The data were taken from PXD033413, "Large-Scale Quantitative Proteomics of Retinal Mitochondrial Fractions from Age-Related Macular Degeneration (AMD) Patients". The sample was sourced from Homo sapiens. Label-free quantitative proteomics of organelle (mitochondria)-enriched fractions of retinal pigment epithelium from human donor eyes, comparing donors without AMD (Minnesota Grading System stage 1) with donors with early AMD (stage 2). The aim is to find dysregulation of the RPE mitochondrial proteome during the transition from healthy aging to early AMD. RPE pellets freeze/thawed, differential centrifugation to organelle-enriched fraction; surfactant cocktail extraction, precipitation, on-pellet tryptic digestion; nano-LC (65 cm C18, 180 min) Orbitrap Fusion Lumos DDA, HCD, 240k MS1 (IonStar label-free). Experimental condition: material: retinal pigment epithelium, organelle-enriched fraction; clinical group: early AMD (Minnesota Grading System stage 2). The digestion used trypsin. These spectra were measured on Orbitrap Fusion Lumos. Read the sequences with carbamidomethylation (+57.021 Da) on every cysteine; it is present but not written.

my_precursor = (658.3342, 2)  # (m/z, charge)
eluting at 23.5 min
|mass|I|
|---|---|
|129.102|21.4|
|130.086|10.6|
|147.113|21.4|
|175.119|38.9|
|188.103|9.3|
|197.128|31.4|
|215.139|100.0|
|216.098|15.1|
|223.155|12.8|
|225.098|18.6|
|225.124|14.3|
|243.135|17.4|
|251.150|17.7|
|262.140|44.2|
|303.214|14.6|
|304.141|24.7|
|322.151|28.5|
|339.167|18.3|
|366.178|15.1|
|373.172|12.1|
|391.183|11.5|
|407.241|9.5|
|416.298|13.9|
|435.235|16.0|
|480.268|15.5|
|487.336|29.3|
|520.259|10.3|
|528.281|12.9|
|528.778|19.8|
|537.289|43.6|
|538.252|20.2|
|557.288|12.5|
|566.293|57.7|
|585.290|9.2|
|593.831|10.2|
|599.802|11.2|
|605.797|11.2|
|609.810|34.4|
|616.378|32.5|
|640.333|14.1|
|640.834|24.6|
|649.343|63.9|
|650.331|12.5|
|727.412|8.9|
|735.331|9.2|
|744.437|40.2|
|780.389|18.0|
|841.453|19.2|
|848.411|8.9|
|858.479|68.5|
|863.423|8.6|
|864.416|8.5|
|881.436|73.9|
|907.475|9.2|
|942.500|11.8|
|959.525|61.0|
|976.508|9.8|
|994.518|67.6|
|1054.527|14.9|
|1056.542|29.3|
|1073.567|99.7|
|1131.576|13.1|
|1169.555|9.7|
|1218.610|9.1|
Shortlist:
* PSHLTNKFEDK: 0.99
PTMs: none; Formula: C58H90N16O19; Precursor mass error: -2.3 ppm; Bonds covered: 10 of 10; Source protein: Protein disulfide-isomerase A3 (PDIA3, P30101); Protein positions: 208-218; Protein's organism: Homo sapiens; Measured neutral mass: 1314.654 Da
Fragment matches: y1 147.113, y2 262.140, y3 391.183, y4 538.252, y6 780.389, y7 881.436, y8 994.518, y9 1131.576, y9 2+ 566.293, y10 1218.610, y10 2+ 609.810, b3 322.151, b4 435.235, b6 650.331, b9 1054.527, b10 1169.555, y1-H2O 129.102, y1-NH3 130.086, y3-H2O 373.172, y7-H2O 863.423, y7-NH3 864.416, y8-H2O 976.508, y9-H2O 2+ 557.288, b3-H2O 304.141, b8-H2O 907.475, a4 407.241